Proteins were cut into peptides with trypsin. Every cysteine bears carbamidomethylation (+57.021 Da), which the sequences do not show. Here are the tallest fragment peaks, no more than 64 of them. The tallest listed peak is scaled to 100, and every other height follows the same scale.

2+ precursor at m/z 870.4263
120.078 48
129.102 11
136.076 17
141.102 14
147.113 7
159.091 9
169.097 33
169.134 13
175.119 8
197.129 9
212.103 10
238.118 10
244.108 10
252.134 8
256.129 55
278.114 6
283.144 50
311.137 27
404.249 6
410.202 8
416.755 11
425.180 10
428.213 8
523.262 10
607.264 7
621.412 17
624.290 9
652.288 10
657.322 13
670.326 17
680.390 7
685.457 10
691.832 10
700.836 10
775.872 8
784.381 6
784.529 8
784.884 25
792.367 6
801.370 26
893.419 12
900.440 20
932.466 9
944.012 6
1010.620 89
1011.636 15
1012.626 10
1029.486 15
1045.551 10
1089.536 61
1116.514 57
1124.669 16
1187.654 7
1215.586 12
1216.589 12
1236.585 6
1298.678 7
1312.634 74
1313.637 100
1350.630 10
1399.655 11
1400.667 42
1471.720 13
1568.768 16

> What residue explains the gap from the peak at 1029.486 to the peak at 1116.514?
Taking the difference yields 87.028, in agreement with serine (S), residue mass 87.032.

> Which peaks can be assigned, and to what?
* 175.119 = y(1) +R
* 523.262 = y(4) +NFS
* 670.326 = y(5) +F
* 801.370 = y(6) +M
* 900.440 = y(7) +V
* 1029.486 = y(8) +E
* 1116.514 = y(9) +S
* 1215.586 = y(10) +V
* 1312.634 = y(11) +P
* 1399.655 = y(12) +S
* 784.381 = y(14)^2 +PA
* 428.213 = b(5)
* 775.872 = y(14)-NH3^2
* 252.134 = b(3)-H2O
* 410.202 = b(5)-H2O
* 238.118 = int PAS-H2O
* 256.129 = int PAS
* 1216.589 = y(10)+i
* 1313.637 = y(11)+i

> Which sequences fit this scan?
ATPASPVSEVMFNFSR
Chance of being right: 99%
Other possibilities: -
Apparently also in the isolation window: WGFGGFPVTESGDIGSK, 2+, precursor 870.91. Ions: y(1) 147.113, b(2) 244.108, y(4) 404.249, b(6) 652.288, y(8) 792.367, y(9) 893.419, y(11) 1089.536